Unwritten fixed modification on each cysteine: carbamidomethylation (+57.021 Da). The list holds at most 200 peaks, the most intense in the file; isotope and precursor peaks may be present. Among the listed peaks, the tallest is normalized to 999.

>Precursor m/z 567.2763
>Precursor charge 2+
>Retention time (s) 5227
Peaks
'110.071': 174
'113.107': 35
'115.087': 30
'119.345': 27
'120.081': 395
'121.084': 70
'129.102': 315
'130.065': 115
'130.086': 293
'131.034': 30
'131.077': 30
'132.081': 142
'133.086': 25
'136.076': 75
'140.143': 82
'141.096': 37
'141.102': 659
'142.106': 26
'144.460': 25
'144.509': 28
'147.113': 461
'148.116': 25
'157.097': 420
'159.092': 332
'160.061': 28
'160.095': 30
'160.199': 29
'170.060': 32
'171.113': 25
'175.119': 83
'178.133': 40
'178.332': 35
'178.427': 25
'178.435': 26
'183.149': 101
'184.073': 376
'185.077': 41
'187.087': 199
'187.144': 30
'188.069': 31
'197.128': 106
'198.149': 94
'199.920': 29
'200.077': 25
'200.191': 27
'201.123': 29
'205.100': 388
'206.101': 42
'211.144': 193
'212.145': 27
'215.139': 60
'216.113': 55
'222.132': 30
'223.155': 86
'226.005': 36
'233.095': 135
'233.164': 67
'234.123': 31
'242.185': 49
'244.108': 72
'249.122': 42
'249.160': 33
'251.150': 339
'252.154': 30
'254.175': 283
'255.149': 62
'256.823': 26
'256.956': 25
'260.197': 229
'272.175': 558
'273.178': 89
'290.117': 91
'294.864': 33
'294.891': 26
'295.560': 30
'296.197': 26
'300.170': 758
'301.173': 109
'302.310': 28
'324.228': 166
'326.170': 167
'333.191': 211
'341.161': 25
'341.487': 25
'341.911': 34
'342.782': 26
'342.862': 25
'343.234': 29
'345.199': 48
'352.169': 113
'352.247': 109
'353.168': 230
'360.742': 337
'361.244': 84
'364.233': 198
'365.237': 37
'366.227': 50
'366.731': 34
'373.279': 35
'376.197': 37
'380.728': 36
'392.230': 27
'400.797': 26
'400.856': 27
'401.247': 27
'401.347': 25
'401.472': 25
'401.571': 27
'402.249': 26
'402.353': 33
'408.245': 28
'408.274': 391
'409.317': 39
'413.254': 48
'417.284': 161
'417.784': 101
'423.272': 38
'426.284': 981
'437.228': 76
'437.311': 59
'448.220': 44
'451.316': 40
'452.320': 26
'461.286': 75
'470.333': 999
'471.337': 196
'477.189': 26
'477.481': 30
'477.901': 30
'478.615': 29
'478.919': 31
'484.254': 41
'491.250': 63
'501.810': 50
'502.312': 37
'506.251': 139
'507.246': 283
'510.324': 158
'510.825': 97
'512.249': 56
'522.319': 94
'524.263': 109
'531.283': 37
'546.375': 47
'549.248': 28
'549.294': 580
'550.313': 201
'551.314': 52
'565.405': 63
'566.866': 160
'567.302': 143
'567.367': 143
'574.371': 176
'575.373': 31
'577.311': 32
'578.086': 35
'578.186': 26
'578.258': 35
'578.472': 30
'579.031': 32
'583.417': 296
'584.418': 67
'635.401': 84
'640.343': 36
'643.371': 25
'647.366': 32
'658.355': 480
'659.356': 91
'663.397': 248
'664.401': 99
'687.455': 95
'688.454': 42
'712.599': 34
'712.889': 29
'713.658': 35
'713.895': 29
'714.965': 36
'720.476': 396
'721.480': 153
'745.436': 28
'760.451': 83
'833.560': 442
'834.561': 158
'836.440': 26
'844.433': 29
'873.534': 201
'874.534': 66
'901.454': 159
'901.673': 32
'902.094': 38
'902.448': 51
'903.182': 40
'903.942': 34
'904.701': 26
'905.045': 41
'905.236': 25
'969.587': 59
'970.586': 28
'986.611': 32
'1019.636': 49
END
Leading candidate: TMGWPLDWK
Certainty: 80%
Competing matches: another sequence or form (20%)
Measured neutral mass: 1132.538 Da
Identified fragments:
  129.102 y1-18
  130.086 y1-17
  147.113 y1
  148.116 y1 iso1
  159.092 imm(W)
  160.095 imm(W) iso1
  205.100 a2
  206.101 a2 iso1
  233.095 b2
  290.117 b3
  333.191 y2
  448.220 y3
  640.343 y5-18
  658.355 y5
  659.356 y5 iso1
  844.433 y6
  901.454 y7

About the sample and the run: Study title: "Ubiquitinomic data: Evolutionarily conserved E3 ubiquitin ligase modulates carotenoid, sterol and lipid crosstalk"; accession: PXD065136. This one is from Phaffia rhodozyma. Sample details: strain: CBS 6938; genotype: wild type; material: cells; time: 12 h culture; extract: K-ε-GG ubiquitin remnant peptide enrichment. Protease used: trypsin. These are HCD spectra acquired on Q Exactive HF-X.